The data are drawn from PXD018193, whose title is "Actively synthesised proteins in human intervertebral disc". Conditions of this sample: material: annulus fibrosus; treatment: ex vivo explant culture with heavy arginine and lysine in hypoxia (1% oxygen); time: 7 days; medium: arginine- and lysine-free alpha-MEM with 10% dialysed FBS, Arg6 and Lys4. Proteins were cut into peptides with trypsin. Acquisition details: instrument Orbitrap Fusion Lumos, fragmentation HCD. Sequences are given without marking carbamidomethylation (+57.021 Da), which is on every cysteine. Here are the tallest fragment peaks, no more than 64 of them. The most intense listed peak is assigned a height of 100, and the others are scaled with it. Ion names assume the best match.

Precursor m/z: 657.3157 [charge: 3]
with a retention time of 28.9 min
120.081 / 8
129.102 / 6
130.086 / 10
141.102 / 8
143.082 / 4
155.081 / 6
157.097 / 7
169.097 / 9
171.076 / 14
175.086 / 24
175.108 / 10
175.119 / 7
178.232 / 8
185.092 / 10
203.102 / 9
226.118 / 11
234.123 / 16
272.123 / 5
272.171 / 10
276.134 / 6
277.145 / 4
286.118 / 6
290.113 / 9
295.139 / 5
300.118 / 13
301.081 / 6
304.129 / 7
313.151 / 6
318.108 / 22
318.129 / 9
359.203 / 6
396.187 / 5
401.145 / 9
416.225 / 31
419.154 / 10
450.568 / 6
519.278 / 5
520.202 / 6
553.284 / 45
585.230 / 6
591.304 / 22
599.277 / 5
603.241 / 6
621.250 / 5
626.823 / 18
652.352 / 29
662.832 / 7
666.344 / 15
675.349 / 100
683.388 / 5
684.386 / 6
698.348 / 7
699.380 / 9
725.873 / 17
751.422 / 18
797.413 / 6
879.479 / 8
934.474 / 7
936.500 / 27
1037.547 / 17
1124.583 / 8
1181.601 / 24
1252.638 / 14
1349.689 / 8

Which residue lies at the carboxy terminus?
R, arginine.

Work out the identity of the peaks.
675.349 (y14++); 553.284 (y5); 416.225 (y4); 652.352 (y6); 936.500 (y9); 1181.601 (y12); 591.304 (y12++); 318.108 (internal DW(+15.99)); 626.823 (y13++); 751.422 (y7); 1037.547 (y10); 725.873 (y15++); 666.344 (y14-H2O++); 1252.638 (y13); 300.118 (b3-H2O); 226.118 (internal PAG); 175.108 (a2); 185.092 (b2-H2O); 272.171 (y2); 419.154 (internal TDW(+15.99)); 318.129 (b3); 203.102 (b2); 290.113 (internal DW(+15.99)-CO); 169.097 (internal PA); 401.145 (internal TDW(+15.99)-H2O); 1349.689 (y14); 1124.583 (y11); 141.102 (internal PA-CO); 879.479 (y8); 175.119 (y1); 304.129 (internal W(+15.99)T); 603.241 (b5-H2O); 520.202 (b4); 359.203 (y3); 286.118 (internal W(+15.99)T-H2O); 313.151 (internal PAGS); 276.134 (internal W(+15.99)T-CO); 519.278 (y10++); 621.250 (b5); 277.145 (y5++)

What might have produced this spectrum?
TTDW(+15.99)TPAGSTGQVVHGSPR (fairly confident, 90%)

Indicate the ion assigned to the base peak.
Ion: y14++. m/z: 675.349. Corresponds to the last 14 residues (PAGSTGQVVHGSPR), charge 2+.